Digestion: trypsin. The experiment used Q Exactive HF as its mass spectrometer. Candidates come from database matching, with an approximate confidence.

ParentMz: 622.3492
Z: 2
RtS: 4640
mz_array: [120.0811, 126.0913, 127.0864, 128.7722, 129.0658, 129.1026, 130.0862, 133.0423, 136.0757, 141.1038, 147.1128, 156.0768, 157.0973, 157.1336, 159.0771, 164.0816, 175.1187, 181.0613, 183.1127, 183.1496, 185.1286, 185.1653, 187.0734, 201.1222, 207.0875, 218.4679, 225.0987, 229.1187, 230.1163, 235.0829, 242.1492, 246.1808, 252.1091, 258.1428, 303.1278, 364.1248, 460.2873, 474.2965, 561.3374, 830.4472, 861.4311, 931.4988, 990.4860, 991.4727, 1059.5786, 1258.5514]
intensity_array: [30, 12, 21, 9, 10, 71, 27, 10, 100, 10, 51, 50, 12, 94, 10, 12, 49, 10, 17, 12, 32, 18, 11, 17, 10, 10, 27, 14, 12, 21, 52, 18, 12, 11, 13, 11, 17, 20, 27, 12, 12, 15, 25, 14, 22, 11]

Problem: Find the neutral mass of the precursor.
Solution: M = (m/z − 1.00728) × 2 = 1242.684 Da.

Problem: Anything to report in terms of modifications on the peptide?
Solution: Nope.

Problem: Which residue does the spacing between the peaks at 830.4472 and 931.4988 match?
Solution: Difference 101.0516, in line with threonine (T) (residue mass 101.0477).

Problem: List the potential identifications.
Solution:
- ALGATGEAVDLVK (confidence 0.99)

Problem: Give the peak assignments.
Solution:
ion	m/z
a2	157.13
y1-H2O	129.10
b3	242.15
y1	147.11
b2	185.13
y1-NH3	130.09
y11	1059.58
y4	474.30
y2	246.18
y9	931.50
y8	830.45

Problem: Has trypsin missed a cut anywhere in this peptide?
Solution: None present.

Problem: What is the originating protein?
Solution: Catalase A (catA, P78574), residues 661 to 673.